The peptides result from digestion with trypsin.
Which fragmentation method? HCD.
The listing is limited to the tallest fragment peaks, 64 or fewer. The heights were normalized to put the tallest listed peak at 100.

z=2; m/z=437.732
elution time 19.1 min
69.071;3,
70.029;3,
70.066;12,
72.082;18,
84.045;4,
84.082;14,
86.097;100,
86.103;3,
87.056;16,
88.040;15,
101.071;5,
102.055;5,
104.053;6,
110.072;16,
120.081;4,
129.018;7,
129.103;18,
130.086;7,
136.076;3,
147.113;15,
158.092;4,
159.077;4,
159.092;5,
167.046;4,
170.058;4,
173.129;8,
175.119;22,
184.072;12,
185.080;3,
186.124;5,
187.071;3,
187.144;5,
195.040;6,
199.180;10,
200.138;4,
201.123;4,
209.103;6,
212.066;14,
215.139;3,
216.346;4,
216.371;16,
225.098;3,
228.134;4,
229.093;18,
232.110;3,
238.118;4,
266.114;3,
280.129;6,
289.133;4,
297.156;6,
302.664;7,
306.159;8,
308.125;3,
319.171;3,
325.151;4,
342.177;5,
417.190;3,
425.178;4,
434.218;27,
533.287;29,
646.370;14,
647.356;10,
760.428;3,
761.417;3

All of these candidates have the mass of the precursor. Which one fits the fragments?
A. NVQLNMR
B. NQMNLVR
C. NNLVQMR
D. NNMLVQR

Choose C, NNLVQMR. Per candidate, the matched b and y ions number 5 for A, 2 for B, 7 for C and 4 for D.

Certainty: very strong, 99%
Fragment ions:
72.08 → Imm-V
84.05 → Imm-Q-NH3
86.10 → Imm-L/I
87.06 → a1
101.07 → Imm-Q
104.05 → Imm-M
158.09 → y1-NH3
175.12 → y1
200.14 → NL-CO internal
212.07 → b2-NH3
228.13 → NL internal
229.09 → b2
289.13 → y2-NH3
306.16 → y2
325.15 → b3-NH3
342.18 → b3
417.19 → y3-NH3
434.22 → y3
533.29 → y4
646.37 → y5